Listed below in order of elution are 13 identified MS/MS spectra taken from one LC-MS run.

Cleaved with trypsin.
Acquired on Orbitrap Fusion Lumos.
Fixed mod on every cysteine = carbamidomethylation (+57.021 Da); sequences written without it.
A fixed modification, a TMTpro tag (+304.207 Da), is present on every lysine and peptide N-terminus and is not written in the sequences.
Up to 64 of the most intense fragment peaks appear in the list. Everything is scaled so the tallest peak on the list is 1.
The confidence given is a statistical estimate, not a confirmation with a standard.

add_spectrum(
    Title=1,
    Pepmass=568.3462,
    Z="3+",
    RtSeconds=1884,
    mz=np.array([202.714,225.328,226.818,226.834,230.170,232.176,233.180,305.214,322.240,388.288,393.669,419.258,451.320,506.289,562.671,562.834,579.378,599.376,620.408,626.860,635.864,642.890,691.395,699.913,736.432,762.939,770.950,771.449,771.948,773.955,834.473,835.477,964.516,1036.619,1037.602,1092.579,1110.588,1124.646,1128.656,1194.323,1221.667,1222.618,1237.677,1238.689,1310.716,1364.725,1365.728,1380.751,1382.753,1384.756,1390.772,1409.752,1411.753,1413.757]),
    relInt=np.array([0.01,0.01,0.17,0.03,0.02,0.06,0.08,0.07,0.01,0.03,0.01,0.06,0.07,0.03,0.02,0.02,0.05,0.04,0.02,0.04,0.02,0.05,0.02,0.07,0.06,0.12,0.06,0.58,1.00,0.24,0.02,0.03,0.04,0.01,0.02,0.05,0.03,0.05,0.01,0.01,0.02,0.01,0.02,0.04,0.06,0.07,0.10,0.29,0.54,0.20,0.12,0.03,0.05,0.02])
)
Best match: NSGKEQK
Estimated confidence: fairly high
Lower-ranked matches: nothing close
Stretches of unproven order: G3-E5
Annotation:
tag ion	305.21
b1	419.26
y1	451.32
b2	506.29
p-17(3+)	562.67
b5(2+)	562.83
y2	579.38
y5(2+)	599.38
b6(2+)	626.86
y6(2+)	642.89
y3-17	691.40
b5	1124.65

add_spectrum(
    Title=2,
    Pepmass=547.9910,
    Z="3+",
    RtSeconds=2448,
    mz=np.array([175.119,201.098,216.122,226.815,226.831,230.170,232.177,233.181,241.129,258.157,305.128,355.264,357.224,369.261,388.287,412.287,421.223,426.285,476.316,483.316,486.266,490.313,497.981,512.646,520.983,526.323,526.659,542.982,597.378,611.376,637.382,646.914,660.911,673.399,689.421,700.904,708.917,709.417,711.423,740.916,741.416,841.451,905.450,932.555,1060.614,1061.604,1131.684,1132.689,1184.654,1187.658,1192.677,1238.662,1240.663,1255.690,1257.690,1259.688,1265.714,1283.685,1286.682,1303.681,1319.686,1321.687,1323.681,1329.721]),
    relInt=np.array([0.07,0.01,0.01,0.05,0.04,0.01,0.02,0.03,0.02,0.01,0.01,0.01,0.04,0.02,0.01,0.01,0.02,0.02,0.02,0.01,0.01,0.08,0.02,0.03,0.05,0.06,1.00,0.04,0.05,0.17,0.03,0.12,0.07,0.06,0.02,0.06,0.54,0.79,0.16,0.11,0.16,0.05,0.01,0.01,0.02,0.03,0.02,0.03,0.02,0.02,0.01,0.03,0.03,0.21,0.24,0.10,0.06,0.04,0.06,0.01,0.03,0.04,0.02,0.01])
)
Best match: KNQLEVM[Oxidation]R
Estimated confidence: fairly high
Lower-ranked matches: nothing close
Stretches of unproven order: L4-E5
Annotation:
y1	175.12
y2-64	258.16
y2-17	305.13
y3-64	357.22
b1(2+)	369.26
y3	421.22
b2(2+)	426.29
y4-64	486.27
b3(2+)	490.31
p-64(3+)	526.66
b5(2+)	611.38
b6(2+)	660.91
y7-64	841.45
y7	905.45

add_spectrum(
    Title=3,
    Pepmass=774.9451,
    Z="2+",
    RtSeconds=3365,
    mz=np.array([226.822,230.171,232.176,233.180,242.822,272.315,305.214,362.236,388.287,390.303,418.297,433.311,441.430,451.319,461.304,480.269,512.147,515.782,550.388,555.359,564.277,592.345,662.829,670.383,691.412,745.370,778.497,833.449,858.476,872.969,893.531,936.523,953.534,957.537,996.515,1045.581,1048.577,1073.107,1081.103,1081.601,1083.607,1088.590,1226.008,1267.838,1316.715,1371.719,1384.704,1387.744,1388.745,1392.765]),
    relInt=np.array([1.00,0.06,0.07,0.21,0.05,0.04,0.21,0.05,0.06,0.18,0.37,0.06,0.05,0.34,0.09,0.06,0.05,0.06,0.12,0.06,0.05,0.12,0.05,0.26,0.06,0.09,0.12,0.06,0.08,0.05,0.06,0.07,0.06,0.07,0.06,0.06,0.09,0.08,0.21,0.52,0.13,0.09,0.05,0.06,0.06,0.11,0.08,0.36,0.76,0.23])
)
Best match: GVMVGQTAIVNR
Estimated confidence: fairly high
Lower-ranked matches: nothing close
Stretches of unproven order: G5-A8, I9-R12
Annotation:
tag ion	305.21
b1	362.24
a2	433.31
b2	461.30
b3	592.35
b4	691.41
y8	858.48
b8	1048.58
y10	1088.59
Likely also present: LHDYYKDEVVK/3 at m/z 774.45, with y1 451.32, y2 550.39, b2 555.36, b3 670.38, y4 778.50, b4 833.45, y5 893.53, b5 996.52

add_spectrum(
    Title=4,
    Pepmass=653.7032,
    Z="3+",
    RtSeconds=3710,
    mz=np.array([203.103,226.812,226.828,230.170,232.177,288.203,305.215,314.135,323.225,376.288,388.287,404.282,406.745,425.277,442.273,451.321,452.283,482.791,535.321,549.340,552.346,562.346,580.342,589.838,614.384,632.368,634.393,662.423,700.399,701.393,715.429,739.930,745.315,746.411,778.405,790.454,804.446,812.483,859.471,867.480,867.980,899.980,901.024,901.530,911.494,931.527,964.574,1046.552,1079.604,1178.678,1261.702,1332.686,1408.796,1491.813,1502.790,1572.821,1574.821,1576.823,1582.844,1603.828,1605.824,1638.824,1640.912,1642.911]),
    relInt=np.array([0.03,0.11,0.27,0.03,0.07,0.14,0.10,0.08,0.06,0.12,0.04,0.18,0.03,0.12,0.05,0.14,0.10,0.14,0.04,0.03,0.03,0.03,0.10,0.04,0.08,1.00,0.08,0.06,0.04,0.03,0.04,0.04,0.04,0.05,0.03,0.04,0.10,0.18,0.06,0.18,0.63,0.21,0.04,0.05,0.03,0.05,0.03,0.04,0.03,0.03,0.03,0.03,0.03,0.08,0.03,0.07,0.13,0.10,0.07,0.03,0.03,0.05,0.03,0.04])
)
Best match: VMVM[Oxidation]VDDKELR
Estimated confidence: high
Lower-ranked matches: nothing close
Stretches of unproven order: K8-E9, L10-R11
Annotation:
y2	288.20
tag ion	305.22
a1	376.29
b1	404.28
y4(2+)	425.28
y5(2+)	482.79
b2	535.32
y7(2+)	589.84
p-64(3+)	632.37
b3	634.39
y10-64(2+)	746.41
y10(2+)	778.41
b6-64	931.53
y5	964.57
b7-64	1046.55
y6	1079.60
y7	1178.68
y8-64	1261.70
y10-64	1491.81

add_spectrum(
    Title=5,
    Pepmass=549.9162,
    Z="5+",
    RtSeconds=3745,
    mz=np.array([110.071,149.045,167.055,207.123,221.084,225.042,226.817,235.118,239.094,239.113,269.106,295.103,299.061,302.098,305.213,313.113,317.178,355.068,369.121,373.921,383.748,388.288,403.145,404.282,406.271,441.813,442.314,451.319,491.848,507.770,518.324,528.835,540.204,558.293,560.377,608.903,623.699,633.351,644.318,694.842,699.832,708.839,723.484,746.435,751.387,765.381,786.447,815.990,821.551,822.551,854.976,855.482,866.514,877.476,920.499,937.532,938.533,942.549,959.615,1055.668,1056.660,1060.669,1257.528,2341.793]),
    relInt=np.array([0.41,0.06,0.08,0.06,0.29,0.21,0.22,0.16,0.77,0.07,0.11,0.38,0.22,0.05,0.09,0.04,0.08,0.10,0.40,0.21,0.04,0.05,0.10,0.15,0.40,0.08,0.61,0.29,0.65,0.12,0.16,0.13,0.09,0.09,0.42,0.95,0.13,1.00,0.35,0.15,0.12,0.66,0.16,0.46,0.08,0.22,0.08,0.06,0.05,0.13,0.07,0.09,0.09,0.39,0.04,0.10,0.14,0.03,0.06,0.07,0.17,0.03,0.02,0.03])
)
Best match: VNDIMHTGDEIPHVKK
Estimated confidence: high
Lower-ranked matches: nothing close
Stretches of unproven order: G8-D9
Annotation:
immonium H	110.07
int. PH-28	207.12
int. PH	235.12
int. HT	239.11
int. MH	269.11
int. GDE	302.10
tag ion	305.21
y4(3+)	373.92
int. TGDE	403.15
b1	404.28
y5(3+)	406.27
y2(2+)	442.31
y1	451.32
y3(2+)	491.85
b6(2+)	507.77
b2	518.32
b7(2+)	558.29
y4(2+)	560.38
y5(2+)	608.90
y11(3+)	623.70
b3	633.35
b9(2+)	644.32
b10-18(2+)	699.83
b10(2+)	708.84
b4	746.44
b11(2+)	765.38
y9(2+)	815.99
y10(2+)	866.51
b5	877.48

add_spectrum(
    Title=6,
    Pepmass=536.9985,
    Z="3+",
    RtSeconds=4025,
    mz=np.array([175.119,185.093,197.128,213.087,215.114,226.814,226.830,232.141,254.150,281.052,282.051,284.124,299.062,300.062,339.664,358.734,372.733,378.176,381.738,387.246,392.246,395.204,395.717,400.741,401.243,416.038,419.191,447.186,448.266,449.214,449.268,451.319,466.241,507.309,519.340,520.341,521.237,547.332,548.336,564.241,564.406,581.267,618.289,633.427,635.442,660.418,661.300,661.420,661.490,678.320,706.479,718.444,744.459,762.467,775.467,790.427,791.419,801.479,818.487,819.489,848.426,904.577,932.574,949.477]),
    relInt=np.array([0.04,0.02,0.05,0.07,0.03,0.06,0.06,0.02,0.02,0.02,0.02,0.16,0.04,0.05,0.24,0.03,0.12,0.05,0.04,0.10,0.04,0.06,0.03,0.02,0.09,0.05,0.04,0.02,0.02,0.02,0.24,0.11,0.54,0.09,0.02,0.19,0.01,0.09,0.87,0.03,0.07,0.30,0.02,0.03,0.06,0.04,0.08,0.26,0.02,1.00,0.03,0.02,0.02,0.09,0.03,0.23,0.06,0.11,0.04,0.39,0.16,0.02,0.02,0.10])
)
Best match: TTPADIAALK
Estimated confidence: fairly high
Lower-ranked matches: nothing close
Stretches of unproven order: T1-T2, P3-D5
Annotation:
y1	451.32
b2	507.31
y2	564.41
y3	635.44
y4	706.48
b5	790.43

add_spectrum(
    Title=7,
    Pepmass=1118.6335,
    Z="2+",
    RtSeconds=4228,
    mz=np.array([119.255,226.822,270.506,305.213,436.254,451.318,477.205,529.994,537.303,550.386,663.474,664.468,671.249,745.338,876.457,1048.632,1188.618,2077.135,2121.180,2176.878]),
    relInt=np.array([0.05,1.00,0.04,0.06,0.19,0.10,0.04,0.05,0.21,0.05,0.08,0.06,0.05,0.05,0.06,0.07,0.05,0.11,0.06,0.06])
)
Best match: MTPGGQAQIGNVDLVK
Estimated confidence: fairly high
Lower-ranked matches: nothing close
Stretches of unproven order: P3-Q6, A7-I9, G10-D13
Annotation:
tag ion	305.21
b1	436.25
y1	451.32
b2	537.30
y2	550.39
y3	663.47
b6	876.46
y7	1048.63

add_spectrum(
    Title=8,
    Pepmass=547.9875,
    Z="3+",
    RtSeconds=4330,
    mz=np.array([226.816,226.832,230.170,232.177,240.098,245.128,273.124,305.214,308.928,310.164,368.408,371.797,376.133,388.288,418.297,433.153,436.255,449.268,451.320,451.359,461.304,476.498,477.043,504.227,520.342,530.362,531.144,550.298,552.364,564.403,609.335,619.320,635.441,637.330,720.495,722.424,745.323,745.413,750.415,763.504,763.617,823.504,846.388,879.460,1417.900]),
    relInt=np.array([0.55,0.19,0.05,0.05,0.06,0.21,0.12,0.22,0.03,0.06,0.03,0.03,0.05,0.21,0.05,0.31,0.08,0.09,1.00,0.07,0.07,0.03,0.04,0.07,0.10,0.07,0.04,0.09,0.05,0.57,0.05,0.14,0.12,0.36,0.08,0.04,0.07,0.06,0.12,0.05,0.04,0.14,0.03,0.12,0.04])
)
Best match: MNSIEQALK
Estimated confidence: high
Lower-ranked matches: nothing close
Stretches of unproven order: none
Annotation:
tag ion	305.21
b1	436.26
y1	451.32
b2	550.30
y2	564.40
a3	609.34
b3-18	619.32
y3	635.44
b3	637.33
a4	722.42
b4	750.42
y4	763.50
b5	879.46

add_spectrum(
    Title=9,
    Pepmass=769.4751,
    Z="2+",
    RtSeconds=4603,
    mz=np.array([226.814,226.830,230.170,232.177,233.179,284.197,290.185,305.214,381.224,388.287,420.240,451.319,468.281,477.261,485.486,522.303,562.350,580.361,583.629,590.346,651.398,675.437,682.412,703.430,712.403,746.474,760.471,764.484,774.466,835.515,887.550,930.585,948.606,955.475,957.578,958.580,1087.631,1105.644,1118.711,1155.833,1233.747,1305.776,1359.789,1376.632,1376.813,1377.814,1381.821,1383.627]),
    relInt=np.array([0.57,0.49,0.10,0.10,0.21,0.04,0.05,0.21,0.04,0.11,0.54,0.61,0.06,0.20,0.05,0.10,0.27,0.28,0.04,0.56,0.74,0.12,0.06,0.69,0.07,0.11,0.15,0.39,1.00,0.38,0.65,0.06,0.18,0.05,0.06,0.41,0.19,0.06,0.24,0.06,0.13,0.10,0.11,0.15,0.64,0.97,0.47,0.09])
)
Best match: DGLLAIAEK
Estimated confidence: high
Lower-ranked matches: nothing close
Stretches of unproven order: none
Annotation:
int. GLL	284.20
tag ion	305.21
b1	420.24
y1	451.32
b2	477.26
a3	562.35
y2	580.36
b3	590.35
y3	651.40
a4	675.44
b4	703.43
y4-18	746.47
p-18(2+)	760.47
y4	764.48
b5	774.47
y5	835.52
b6	887.55
y6-18	930.59
y6	948.61
b7	958.58
b8	1087.63
y8	1118.71

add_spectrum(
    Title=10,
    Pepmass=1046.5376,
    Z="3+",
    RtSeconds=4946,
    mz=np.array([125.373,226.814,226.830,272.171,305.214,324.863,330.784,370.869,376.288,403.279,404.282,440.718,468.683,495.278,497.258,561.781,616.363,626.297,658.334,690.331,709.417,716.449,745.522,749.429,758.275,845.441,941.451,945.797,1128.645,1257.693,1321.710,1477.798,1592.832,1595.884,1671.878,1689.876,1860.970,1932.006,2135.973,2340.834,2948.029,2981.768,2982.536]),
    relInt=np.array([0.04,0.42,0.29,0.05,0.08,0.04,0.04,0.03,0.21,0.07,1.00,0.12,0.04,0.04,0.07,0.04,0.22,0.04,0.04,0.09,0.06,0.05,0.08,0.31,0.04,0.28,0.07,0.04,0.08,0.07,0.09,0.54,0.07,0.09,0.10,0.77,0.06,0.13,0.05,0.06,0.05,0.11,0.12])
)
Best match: YHQM[Oxidation]LEEQYPLQENGQILLAFPR
Estimated confidence: fairly high
Lower-ranked matches: nothing close
Stretches of unproven order: Y1-M4, P10-Q12, N14-I17, L18-F21, P22-R23
Annotation:
y2	272.17
tag ion	305.21
b4(2+)	440.72
b5(2+)	497.26
b6(2+)	561.78
b7(2+)	626.30
b8(2+)	690.33
y6	716.45
y10	1128.65
y11	1257.69
y14	1595.88

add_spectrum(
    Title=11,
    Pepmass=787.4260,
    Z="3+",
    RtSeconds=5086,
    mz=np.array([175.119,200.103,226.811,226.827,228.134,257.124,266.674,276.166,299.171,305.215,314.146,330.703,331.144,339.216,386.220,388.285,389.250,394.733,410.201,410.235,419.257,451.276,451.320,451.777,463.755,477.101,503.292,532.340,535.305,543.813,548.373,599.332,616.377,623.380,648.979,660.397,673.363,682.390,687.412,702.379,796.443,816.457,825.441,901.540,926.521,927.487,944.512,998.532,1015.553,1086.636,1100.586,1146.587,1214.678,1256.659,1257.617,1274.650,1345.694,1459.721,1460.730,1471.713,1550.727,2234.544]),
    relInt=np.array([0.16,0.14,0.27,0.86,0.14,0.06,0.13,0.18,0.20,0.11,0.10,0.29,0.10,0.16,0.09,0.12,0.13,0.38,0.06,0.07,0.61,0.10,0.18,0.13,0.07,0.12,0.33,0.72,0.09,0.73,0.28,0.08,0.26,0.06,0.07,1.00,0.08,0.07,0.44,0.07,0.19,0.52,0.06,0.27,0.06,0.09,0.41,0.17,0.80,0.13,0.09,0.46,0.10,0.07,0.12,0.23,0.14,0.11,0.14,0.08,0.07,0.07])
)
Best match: NLQQLNAQMAQEAINLTR
Estimated confidence: high
Lower-ranked matches: nothing close
Stretches of unproven order: Q4-L5
Annotation:
y1	175.12
int. AQ	200.10
int. LN	228.13
int. QQ	257.12
y2	276.17
int. LNA	299.17
tag ion	305.22
int. NAQ	314.15
int. AQM	331.14
y3	389.25
b1	419.26
y8-18(2+)	463.76
y4	503.29
b2	532.34
y5	616.38
b3	660.40
y6	687.41
y7	816.46
b5	901.54
y8-17	927.49
y8	944.51
y9-17	998.53
y9	1015.55
y10	1146.59
b8	1214.68
y11-17	1257.62
y11	1274.65
y12	1345.69
y13	1459.72
y13 iso1	1460.73

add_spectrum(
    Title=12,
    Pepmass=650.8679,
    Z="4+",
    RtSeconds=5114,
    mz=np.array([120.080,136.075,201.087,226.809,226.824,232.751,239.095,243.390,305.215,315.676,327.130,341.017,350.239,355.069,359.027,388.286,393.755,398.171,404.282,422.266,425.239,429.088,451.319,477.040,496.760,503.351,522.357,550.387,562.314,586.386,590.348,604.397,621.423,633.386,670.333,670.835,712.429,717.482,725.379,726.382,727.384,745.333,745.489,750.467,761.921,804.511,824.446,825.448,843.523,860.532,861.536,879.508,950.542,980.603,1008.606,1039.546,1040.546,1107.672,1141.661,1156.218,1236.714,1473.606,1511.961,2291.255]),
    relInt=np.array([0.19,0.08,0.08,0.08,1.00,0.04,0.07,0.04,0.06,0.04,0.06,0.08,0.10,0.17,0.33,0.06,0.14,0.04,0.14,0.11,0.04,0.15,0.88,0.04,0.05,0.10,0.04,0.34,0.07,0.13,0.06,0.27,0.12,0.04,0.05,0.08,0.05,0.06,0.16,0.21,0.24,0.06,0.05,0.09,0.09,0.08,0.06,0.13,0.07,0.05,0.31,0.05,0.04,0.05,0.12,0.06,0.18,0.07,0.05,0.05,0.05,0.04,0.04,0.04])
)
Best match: VVTLSGFVESQAQAEEAVK
Estimated confidence: high
Lower-ranked matches: nothing close
Stretches of unproven order: S10-Q13
Annotation:
immonium F	120.08
int. AE	201.09
tag ion	305.22
b1	404.28
y1	451.32
b2	503.35
y2	550.39
b3-18	586.39
b3	604.40
y3	621.42
b4	717.48
y4	750.47
b5	804.51
b6-18	843.52
b6	861.54
y5	879.51
y6	950.54
a7	980.60
b7	1008.61
y17-18(2+)	1040.55
b8	1107.67
b9	1236.71

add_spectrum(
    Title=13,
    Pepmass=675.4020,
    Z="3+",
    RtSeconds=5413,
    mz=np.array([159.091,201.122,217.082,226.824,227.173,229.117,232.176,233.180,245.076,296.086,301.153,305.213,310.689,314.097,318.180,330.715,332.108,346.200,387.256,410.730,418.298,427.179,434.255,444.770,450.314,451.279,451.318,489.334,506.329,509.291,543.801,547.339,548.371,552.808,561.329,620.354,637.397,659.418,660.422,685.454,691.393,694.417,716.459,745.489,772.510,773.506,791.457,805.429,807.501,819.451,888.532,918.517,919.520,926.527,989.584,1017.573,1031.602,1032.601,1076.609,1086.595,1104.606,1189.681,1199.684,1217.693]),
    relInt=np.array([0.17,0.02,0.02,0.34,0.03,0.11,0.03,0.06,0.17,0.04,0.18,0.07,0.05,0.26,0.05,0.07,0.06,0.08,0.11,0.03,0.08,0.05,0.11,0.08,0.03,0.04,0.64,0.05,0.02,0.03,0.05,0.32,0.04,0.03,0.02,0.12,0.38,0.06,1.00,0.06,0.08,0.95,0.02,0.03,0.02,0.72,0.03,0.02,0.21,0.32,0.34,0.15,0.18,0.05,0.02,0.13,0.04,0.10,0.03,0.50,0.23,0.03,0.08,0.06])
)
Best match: ELLIDESLIGWK
Estimated confidence: high
Lower-ranked matches: nothing close
Stretches of unproven order: none
Annotation:
immonium W	159.09
int. SL	201.12
int. ES	217.08
int. LL	227.17
int. ID	229.12
int. DE	245.08
tag ion	305.21
y2-17(2+)	310.69
int. DES-18	314.10
int. DES	332.11
b1	434.26
y1	451.32
b2	547.34
y2	637.40
b3	660.42
y3	694.42
b4	773.51
y4	807.50
b5	888.53
a6	989.58
b6	1017.57
a7	1076.61
b7-18	1086.60
b7	1104.61
b8-18	1199.68
b8	1217.69
Likely also present: ISDAQVIWI/2 at m/z 674.89, with y2 318.18, b3 620.35, b4 691.39, b5 819.45, b6 918.52, b7 1031.60